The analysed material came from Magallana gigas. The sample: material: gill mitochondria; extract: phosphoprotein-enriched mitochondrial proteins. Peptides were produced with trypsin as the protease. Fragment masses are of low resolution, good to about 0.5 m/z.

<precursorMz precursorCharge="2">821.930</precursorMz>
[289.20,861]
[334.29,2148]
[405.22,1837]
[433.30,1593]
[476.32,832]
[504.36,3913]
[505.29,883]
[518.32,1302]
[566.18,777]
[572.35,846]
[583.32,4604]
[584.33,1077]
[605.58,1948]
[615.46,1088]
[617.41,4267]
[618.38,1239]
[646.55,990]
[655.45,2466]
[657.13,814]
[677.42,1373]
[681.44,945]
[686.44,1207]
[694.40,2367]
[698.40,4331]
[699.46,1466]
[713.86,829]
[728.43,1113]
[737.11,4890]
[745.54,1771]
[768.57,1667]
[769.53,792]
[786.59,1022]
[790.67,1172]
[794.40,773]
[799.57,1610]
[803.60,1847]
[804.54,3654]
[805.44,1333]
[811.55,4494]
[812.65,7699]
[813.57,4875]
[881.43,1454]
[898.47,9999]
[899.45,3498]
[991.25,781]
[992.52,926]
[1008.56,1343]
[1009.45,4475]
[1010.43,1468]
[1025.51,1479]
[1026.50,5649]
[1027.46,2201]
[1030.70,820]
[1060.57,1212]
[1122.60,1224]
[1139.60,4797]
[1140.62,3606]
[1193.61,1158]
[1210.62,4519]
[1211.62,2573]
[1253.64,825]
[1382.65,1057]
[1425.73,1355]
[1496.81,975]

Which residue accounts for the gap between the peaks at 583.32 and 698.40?
Observed 115.08, residue mass 115.03, matched to aspartate (D).

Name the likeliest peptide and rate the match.
AVYVALQSLDNNHAK
Reliability: near certain, 99%
Also possible: -

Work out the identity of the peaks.
  334.29 b3
  405.22 a4
  433.30 b4
  476.32 a5
  504.36 b5
  505.29 b5 M+1
  566.18 y5-NH3
  583.32 y5
  584.33 y5 M+1
  617.41 b6
  618.38 b6 M+1
  646.55 y12-H2O^2+
  655.45 y12^2+
  698.40 y6
  699.46 y6 M+1
  728.43 b7-NH3
  737.11 y13^2+
  745.54 b7
  786.59 y14^2+
  794.40 y7-NH3
  811.55 y7
  812.65 p-H2O^2+
  881.43 y8-NH3
  898.47 y8
  899.45 y8 M+1
  1008.56 y9-H2O
  1026.50 y9
  1027.46 y9 M+1
  1060.57 b10
  1122.60 y10-NH3
  1139.60 y10
  1140.62 y10 M+1
  1193.61 y11-NH3
  1210.62 y11
  1211.62 y11 M+1
  1425.73 b13
  1496.81 b14

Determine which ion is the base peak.
m/z 898.47 is y8: the last 8 residues (SLDNNHAK), charge 1+.

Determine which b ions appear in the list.
b3, b4, b5, b6, b7, b10, b13 and b14.

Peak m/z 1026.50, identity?
m/z 1026.50 is identified as y9, representing the last 9 residues (QSLDNNHAK), charge 1+.

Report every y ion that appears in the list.
y5, y6, y7, y8, y9, y10, y11, y12, y13 and y14.